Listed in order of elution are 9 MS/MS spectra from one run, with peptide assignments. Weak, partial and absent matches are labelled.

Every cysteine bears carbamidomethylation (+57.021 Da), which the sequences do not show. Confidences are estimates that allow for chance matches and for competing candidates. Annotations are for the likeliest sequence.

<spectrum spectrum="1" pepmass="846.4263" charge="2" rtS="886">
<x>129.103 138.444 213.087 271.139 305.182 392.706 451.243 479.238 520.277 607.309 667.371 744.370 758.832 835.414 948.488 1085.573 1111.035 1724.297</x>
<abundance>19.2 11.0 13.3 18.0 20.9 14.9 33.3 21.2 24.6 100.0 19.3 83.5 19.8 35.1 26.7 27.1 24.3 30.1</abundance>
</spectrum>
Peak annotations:
  305.182 y3 +TGK
  520.277 y6 +SGA
  607.309 y7 +S
  744.370 y8 +H
  271.139 b3 +AAQ
  479.238 b5 +AH
  835.414 b8 +ENI
  948.488 b9 +I
  1085.573 b10 +H
  129.103 y1-H2O
  451.243 a5
Leading candidate: AAQAHENIIHSSGATGK
Confidence: 0.90
Other contenders: none in contention
Modified residues: none | Bonds covered: 7 of 16 | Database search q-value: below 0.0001 | Observed mass: 1690.838 Da

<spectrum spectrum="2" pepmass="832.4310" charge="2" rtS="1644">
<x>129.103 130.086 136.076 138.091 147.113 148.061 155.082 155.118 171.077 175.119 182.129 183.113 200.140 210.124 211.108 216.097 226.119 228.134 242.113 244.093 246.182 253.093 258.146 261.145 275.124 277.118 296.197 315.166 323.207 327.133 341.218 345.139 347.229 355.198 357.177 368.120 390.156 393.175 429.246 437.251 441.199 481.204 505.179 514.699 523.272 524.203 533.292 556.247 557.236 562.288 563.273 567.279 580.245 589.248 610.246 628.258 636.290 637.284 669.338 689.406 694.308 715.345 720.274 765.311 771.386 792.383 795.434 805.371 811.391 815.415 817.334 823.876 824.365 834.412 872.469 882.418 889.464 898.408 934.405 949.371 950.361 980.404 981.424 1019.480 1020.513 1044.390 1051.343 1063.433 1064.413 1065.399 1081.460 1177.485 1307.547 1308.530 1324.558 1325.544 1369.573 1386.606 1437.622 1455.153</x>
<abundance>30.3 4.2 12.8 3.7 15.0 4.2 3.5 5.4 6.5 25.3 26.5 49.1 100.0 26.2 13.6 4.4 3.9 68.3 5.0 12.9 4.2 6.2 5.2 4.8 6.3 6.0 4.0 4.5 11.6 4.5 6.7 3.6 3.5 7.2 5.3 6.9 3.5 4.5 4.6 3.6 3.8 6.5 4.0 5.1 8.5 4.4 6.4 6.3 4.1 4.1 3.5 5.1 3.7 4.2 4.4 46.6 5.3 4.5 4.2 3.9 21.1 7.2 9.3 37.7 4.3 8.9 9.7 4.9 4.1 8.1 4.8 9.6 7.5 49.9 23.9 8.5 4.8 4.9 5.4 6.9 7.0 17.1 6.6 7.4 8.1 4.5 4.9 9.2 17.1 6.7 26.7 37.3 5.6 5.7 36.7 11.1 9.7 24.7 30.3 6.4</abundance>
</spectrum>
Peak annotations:
  147.113 y1 +K
  533.292 y4 +KEE
  872.469 y7 +PEL
  200.140 b2 +KA
  315.166 b3 +D
  792.383 b8
  129.103 y1-H2O
  130.086 y1-NH3
  258.146 y2-H2O
  182.129 b2-H2O
  183.113 b2-NH3
  228.134 int. GAV
  136.076 immonium Y
Leading candidate: KADSYGAVPELKEEK
Confidence: 0.90
Other contenders: none in contention
Modified residues: none | Bonds covered: 5 of 14 | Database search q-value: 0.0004 | Observed mass: 1662.847 Da

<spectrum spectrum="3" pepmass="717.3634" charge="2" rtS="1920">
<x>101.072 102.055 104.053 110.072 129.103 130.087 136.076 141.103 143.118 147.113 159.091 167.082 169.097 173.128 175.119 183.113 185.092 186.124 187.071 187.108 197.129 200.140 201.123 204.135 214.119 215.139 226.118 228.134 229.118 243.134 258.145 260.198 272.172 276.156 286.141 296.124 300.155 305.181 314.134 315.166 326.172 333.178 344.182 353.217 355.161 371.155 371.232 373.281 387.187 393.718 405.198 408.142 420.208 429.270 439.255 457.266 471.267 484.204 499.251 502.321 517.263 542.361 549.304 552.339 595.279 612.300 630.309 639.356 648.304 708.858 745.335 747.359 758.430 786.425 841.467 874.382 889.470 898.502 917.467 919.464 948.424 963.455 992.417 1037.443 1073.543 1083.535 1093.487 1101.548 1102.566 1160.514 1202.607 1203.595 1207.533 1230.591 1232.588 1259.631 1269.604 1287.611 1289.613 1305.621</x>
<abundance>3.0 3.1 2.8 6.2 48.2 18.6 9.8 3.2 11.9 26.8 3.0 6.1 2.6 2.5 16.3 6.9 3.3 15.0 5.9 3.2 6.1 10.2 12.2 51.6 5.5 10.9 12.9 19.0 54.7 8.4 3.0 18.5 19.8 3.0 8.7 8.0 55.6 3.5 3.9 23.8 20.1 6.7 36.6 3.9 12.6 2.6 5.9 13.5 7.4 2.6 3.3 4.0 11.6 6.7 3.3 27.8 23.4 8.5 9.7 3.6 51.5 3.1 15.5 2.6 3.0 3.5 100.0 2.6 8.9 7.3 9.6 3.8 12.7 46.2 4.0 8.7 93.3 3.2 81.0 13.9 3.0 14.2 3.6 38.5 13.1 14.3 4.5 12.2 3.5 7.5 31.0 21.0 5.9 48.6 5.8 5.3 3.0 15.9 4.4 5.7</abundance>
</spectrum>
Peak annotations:
  147.113 y1 +K
  204.135 y2 +G
  333.178 y3 +E
  420.208 y4 +S
  517.263 y5 +P
  648.304 y6 +M
  963.455 y9 +PAF
  201.123 b2 +LS
  315.166 b3 +N
  471.267 b4 +R
  639.356 b6 +PA
  786.425 b7 +F
  393.718 b7²⁺
  917.467 b8 +M
  1101.548 b10 +PS
  1230.591 b11 +E
  1287.611 b12 +G
  129.103 y1-H2O
  130.087 y1-NH3
  186.124 y2-H2O
  187.108 y2-NH3
  499.251 y5-H2O
  183.113 b2-H2O
  1083.535 b10-H2O
  1269.604 b12-H2O
  173.128 a2
  758.430 a7
  889.470 a8
  708.858 prec-NH3²⁺
  296.124 int. PSE-H2O
  314.134 int. PSE
  371.155 int. PSEG
  102.055 immonium E
  104.053 immonium M
Leading candidate: LSNRPAFMPSEGK
Confidence: 0.50
Other contenders: ISNRPAFMPSEGK (prob. 0.50)
These differ only by I and L, which have the same mass.
Observed mass: 1432.712 Da
Apparently also in the isolation window: IDAVYEDPQEEK (2+, m/z 718.33): b2 229.118, y2 276.156, b3 300.155, y3 405.198, y5 630.309, y6 745.335, y7 874.382, y8 1037.443, b10 1160.514

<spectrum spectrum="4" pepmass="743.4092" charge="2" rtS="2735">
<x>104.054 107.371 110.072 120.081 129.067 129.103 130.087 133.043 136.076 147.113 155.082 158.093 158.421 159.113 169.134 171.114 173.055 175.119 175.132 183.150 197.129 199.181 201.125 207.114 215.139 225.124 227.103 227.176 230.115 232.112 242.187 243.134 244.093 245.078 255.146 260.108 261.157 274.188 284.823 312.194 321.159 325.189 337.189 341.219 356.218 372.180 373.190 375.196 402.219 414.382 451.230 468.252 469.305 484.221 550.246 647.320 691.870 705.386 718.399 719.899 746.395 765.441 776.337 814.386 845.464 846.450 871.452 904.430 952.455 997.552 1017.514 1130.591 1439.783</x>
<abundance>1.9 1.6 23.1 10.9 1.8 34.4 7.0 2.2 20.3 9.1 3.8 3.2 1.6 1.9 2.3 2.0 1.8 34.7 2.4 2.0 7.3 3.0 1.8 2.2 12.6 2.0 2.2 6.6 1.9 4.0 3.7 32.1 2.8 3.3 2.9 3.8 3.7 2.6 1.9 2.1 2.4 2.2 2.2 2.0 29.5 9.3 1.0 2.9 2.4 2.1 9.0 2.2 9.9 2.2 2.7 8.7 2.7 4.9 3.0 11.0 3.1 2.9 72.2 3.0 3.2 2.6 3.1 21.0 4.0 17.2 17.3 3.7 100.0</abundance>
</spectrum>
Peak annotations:
  175.119 y1 +R
  550.246 y4 +SQC
  776.337 y6 +PE
  904.430 y7 +K
  1017.514 y8 +L
  1130.591 y9 +L
  243.134 b2 +IE
  356.218 b3 +L
  469.305 b4 +L
  158.093 y1-NH3
  225.124 b2-H2O
  215.139 a2
  133.043 immonium C(cam)
Leading candidate: IELLLKPESQCR
Confidence: 0.99
Other contenders: none in contention
Modified residues: only the fixed ones | Bonds covered: 7 of 11 | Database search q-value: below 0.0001 | Observed mass: 1484.804 Da

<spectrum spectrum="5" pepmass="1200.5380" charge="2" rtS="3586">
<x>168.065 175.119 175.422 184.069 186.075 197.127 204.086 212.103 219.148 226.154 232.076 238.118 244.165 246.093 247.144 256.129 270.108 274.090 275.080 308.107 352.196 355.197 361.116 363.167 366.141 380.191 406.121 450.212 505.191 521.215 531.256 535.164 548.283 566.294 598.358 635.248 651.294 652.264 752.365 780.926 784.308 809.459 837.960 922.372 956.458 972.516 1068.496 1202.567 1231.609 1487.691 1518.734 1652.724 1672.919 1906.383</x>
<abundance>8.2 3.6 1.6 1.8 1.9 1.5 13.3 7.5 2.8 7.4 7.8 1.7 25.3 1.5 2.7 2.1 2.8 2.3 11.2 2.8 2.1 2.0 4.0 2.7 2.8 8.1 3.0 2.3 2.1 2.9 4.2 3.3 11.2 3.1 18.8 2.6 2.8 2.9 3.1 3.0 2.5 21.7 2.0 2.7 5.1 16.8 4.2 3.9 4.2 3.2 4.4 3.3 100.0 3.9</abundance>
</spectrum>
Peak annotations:
  244.165 y2 +PK
  598.358 y6
  809.459 y8 +PN
  972.516 y9 +Y
  1231.609 y11 +CV
  1518.734 y14 +GET
  247.144 b2 +VF
  521.215 b4 +CN
  652.264 b5 +M
  226.154 y2-H2O
  219.148 a2
  238.118 int. PAS-H2O
  256.129 int. PAS
  355.197 int. PASV
  380.191 int. PNPA
  406.121 int. CNM
  535.164 int. CNME
  566.294 int. PNPASV
Leading candidate: VFCNMETGETCVYPNPASVPK
Confidence: 0.90
Other contenders: none in contention
Modified residues: only the fixed ones | Bonds covered: 9 of 20 | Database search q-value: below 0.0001 | Observed mass: 2399.061 Da

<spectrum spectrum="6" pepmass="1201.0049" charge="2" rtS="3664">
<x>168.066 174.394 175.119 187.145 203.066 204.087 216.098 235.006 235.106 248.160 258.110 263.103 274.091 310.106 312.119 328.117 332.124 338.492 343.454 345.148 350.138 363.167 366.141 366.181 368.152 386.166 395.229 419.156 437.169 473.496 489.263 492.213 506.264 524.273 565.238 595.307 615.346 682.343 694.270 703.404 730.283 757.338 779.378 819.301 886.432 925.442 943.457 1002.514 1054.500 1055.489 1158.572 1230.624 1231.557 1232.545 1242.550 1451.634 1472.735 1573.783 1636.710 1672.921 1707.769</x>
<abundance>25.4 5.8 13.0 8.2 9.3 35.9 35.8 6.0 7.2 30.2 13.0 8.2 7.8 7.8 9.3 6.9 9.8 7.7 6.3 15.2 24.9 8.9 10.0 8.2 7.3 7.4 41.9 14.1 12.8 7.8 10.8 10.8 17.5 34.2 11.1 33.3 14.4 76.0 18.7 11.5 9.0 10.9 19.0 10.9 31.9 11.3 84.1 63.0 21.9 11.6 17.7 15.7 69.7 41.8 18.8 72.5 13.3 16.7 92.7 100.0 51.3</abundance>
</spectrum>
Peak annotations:
  248.160 y2 +TK
  395.229 y3 +F
  524.273 y4 +E
  595.307 y5 +A
  682.343 y6 +S
  886.432 y8 +GF
  943.457 y9 +G
  1231.557 y11 +CQ
  1451.634 y13 +GY
  1636.710 y15 +GQ
  1707.769 y16 +A
  203.066 b2 +SD
  350.138 b3 +F
  437.169 b4 +S
  694.270 b6 +QE
  506.264 y4-H2O
  925.442 y9-H2O
  1054.500 y10-NH3
  332.124 b3-H2O
  419.156 b4-H2O
  216.098 int. SQ
  235.106 int. FS
  258.110 int. QE
  263.103 int. DF
  363.167 int. FSQ
  386.166 int. QEAG
  492.213 int. FSQE
Leading candidate: SDFSQEAGQGYCQGGFSAEFTK
Confidence: 0.99
Other contenders: none in contention
Modified residues: only the fixed ones | Bonds covered: 14 of 21 | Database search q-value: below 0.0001 | Observed mass: 2399.995 Da

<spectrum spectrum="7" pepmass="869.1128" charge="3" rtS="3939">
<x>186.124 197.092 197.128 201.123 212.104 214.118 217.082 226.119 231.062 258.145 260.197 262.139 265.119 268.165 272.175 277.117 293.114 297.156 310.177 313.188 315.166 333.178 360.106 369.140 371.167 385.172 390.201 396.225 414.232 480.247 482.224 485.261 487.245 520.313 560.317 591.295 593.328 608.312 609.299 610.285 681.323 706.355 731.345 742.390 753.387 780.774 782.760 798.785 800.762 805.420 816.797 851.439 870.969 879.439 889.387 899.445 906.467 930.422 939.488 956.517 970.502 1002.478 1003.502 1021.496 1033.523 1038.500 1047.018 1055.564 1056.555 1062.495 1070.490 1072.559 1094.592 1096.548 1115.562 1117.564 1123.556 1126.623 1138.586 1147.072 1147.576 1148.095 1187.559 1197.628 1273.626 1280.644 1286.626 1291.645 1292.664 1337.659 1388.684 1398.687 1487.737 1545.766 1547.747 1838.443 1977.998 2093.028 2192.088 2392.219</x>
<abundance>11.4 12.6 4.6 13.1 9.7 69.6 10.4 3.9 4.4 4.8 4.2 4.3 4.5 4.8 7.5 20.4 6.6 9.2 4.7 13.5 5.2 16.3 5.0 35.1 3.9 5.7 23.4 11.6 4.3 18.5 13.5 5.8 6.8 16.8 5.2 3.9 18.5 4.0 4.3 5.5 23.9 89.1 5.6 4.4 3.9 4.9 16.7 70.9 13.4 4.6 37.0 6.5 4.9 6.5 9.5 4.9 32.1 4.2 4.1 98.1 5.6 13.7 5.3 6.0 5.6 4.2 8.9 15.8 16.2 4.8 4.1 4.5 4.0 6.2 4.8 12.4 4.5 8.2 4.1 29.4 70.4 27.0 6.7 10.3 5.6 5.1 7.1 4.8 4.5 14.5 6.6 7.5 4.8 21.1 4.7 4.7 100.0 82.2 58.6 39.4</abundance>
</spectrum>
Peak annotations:
  609.299 y5
  706.355 y6 +P
  805.420 y7 +V
  906.467 y8 +T
  1021.496 y9 +D
  1545.766 y15
  851.439 y16²⁺ +R
  1977.998 y18 +YI
  2093.028 y19 +D
  1047.018 y19²⁺
  2192.088 y20 +V
  1096.548 y20²⁺
  1147.072 y21²⁺ +T
  2392.219 y22 +V
  214.118 b2 +VN
  313.188 b3 +V
  414.232 b4 +T
  742.390 b14²⁺
  591.295 y5-H2O
  899.445 y17-NH3²⁺
  1038.500 y19-NH3²⁺
  197.092 b2-NH3
  396.225 b4-H2O
  186.124 a2
  197.128 int. VP
  201.123 int. VT
  217.082 int. TD
  268.165 int. VPA
  297.156 int. NVT-H2O
  315.166 int. NVT
  385.172 int. PATD
  1147.576 y21²⁺ isotope
Leading candidate: VNVTVDYIRPASPATDTVPAFSER
Confidence: 0.99
Other contenders: none in contention
Modified residues: none | Bonds covered: 13 of 23 | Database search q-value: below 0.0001 | Observed mass: 2604.317 Da

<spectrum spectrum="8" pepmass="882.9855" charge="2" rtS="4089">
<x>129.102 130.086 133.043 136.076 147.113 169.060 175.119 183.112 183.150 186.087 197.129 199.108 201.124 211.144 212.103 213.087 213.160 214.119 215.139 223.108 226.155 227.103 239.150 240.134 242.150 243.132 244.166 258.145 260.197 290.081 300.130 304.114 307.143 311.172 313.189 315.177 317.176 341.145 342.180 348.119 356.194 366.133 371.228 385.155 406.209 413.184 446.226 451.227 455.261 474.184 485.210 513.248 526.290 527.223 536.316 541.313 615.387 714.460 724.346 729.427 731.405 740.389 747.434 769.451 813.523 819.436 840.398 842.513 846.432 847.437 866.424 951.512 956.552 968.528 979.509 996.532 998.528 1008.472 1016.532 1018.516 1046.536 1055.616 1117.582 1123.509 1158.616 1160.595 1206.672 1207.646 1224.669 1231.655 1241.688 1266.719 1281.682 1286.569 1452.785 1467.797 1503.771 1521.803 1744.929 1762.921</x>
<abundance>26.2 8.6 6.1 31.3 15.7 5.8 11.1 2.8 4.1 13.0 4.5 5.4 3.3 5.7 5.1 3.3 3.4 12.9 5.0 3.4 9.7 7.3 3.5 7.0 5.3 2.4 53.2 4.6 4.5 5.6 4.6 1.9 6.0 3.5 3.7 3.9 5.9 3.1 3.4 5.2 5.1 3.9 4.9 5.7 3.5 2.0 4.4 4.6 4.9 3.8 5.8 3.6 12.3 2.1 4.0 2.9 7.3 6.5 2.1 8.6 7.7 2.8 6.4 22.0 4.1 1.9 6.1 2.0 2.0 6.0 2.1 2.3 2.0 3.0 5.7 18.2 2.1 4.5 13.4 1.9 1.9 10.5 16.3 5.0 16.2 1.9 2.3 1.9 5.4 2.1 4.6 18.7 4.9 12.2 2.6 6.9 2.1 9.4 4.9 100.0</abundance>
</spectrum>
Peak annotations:
  147.113 y1 +K
  260.197 y2 +L
  615.387 y6
  729.427 y8 +GG
  842.513 y9 +I
  956.552 y10 +N
  1055.616 y11 +V
  1266.719 y13 +PN
  1452.785 y15 +DA
  214.119 b2 +VN
  313.189 b3 +V
  129.102 y1-H2O
  130.086 y1-NH3
Leading candidate: VNVDAPNVNIGGLAGNLK
Confidence: 0.90
Other contenders: none in contention
Modified residues: none | Bonds covered: 10 of 17 | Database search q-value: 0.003 | Observed mass: 1763.956 Da

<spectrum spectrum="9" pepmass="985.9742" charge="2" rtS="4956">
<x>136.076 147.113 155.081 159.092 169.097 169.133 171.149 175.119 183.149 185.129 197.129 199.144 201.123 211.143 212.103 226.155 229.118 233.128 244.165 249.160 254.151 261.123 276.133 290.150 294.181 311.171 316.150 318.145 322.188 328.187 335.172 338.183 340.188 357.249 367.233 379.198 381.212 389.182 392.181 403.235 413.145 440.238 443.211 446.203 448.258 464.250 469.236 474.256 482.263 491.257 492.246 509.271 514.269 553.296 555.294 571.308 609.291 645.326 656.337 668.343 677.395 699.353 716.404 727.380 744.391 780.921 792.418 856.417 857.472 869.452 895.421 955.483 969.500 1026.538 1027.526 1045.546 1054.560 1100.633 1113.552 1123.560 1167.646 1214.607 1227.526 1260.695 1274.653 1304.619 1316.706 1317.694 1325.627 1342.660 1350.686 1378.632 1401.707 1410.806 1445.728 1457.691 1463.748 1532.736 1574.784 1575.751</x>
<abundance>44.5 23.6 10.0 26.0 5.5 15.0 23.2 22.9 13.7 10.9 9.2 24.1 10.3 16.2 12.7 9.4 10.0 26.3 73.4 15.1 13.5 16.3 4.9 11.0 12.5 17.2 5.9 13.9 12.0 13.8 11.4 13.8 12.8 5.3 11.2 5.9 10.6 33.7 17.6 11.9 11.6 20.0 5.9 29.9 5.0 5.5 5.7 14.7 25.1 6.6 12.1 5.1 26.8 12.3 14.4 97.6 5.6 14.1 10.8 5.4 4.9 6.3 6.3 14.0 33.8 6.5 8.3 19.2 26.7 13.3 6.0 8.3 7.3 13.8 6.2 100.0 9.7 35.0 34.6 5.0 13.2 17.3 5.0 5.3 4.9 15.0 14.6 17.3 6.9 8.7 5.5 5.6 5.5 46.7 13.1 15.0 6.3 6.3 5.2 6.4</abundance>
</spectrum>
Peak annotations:
  147.113 y1 +K
  294.181 y2 +F
  381.212 y3 +S
  509.271 y4 +Q
  656.337 y5 +F
  727.380 y6 +A
  856.417 y7 +E
  969.500 y8 +L
  1026.538 y9 +G
  1113.552 y10 +S
  1214.607 y11 +T
  1342.660 y12 +Q
  1457.691 y13 +D
  199.144 b2 +VV
  328.187 b3 +E
  514.269 b4 +W
  491.257 y4-H2O
  492.246 y4-NH3
  1325.627 y12-NH3
  171.149 a2
  159.092 immonium W
Leading candidate: VVEWDQTSGLEAFQSFK
Confidence: 0.99
Other contenders: none in contention
Modified residues: none | Bonds covered: 15 of 16 | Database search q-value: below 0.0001 | Observed mass: 1969.934 Da
Apparently also in the isolation window: IGPYQPNVPVGIDYVIPK (2+, m/z 985.04): y2 244.165, y3 357.249, b8 869.452, y10 1100.633, y13 1410.806

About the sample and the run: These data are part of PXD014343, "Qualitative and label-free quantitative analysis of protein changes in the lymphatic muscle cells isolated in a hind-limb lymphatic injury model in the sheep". Origin (species): Ovis aries. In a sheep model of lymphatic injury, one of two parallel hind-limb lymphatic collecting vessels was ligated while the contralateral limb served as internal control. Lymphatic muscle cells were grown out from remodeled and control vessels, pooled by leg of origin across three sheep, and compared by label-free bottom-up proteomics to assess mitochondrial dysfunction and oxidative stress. Sample conditions: material: primary lymphatic muscle cells (cultured); medium: DMEM high glucose with 10% fetal bovine serum; pooling: cells pooled from three sheep by leg of origin. The digest was prepared with trypsin. Run on Q Exactive.